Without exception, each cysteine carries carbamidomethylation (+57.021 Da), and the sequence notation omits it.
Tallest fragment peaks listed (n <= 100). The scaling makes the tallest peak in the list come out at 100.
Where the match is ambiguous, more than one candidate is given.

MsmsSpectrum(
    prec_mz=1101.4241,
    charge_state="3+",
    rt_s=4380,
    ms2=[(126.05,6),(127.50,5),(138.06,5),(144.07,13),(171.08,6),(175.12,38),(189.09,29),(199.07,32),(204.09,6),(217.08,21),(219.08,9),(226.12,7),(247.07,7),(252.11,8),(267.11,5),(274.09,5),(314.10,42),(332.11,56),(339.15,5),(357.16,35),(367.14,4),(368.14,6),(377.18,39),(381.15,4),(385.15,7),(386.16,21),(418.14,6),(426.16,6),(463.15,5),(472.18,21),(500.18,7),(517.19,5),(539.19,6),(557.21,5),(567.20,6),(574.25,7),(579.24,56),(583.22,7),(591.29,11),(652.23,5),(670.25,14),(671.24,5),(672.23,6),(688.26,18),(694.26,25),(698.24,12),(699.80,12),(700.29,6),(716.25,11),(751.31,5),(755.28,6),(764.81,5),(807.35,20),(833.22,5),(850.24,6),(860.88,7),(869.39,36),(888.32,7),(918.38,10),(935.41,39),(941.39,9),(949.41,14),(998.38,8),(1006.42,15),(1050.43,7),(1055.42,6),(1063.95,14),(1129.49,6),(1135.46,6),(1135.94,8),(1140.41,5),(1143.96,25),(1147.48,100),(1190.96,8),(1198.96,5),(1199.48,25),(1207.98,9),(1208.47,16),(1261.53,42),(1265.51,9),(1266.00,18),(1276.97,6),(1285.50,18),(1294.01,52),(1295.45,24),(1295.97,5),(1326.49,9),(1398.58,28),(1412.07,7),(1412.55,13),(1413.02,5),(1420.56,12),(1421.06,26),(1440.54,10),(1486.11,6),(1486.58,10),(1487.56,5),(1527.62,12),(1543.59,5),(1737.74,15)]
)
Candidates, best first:
1) DTDMD(-h2o)GVGDQCDNCPLEHNPDQLDSDSDR (85%)
PTMs: dehydration on D5
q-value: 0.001
Observed mass: 3301.250 Da
Order not shown by the fragments: D1-T2, D5-V7, P15-L16, S25-D26, S27-D28
Fragment assignments: 175.12 = y1 | 377.18 = y3 | 579.24 = y5 | 694.26 = y6 | 807.35 = y7 | 935.41 = y8 | 1050.43 = y9 | 1147.48 = y10 | 574.25 = y10^2 | 1261.53 = y11 | 1398.58 = y12 | 699.80 = y12^2 | 1527.62 = y13 | 1737.74 = y15 | 869.39 = y15^2 | 949.41 = y16^2 | 1006.42 = y17^2 | 1063.95 = y18^2 | 1143.96 = y19^2 | 1207.98 = y20^2 | 1265.51 = y21^2 | 1294.01 = y22^2 | 1420.56 = y25^2 | 1543.59 = y27^2 | 217.08 = b2 | 332.11 = b3 | 463.15 = b4 | 716.25 = b7 | 888.32 = b9 | 918.38 = y8-17 | 1129.49 = y10-18 | 860.88 = y15-17^2 | 1055.42 = y18-17^2 | 1198.96 = y20-18^2 | 1199.48 = y20-17^2 | 1285.50 = y22-17^2 | 1412.07 = y25-17^2 | 199.07 = b2-18 | 314.10 = b3-18 | 698.24 = b7-18 | 755.28 = b8-18 | 1295.97 = b23-18^2 | 189.09 = a2 | 688.26 = a7 | 219.08 = int. DM-28 | 247.07 = int. DM | 252.11 = int. HN | 267.11 = int. EH | 381.15 = int. EHN | 385.15 = int. MD(-h2o)GV | 591.29 = int. PLEHN | 1266.00 = y21^2 M+1 | 1421.06 = y25^2 M+1

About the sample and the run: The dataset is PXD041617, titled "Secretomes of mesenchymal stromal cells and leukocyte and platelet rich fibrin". Species sampled: Homo sapiens. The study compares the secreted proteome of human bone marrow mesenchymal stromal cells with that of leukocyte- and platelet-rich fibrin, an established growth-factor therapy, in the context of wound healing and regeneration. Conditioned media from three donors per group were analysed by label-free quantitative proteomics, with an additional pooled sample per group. Recorded for this sample: material: L-PRF conditioned medium; extract: conditioned medium, 3 kDa ultrafiltration. Enzymatic digestion was performed using trypsin. Run on LTQ Orbitrap Elite, fragmented with HCD.